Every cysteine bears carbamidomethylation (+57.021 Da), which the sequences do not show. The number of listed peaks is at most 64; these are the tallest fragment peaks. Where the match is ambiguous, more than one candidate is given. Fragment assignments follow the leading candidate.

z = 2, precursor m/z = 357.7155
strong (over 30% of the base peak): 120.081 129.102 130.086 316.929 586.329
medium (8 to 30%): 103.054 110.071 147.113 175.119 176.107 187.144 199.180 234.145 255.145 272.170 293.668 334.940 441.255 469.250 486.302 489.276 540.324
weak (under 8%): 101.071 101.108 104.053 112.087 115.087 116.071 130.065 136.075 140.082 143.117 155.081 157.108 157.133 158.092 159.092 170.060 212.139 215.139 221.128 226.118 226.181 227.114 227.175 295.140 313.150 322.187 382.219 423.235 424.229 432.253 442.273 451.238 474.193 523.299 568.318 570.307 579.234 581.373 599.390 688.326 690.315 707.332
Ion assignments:
m/z 175.12: y1 +R
m/z 432.25: y4 +ASV
m/z 489.28: y5 +G
m/z 586.33: y6 +P
m/z 293.67: y6(2+)
m/z 221.13: b5(2+)
m/z 157.11: y1-H2O
m/z 158.09: y1-NH3
m/z 568.32: y6-H2O
m/z 423.24: b5-H2O
m/z 101.11: a1
m/z 226.12: internal PGA
m/z 313.15: internal PGAS
m/z 112.09: imm(R-NH3)
First choice: KPGASVR
Confidence in the match: medium
Other candidates: KPGGSLR (very low)
Different peptides fit this precursor.
Observed mass: 713.416 Da

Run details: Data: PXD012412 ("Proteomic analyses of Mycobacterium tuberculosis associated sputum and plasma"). Organisms in this study: Mycobacterium tuberculosis and Homo sapiens. Experimental condition: extract: FASP tryptic digest. Protease for the digest: trypsin. Instrument: Q Exactive; fragmentation: HCD.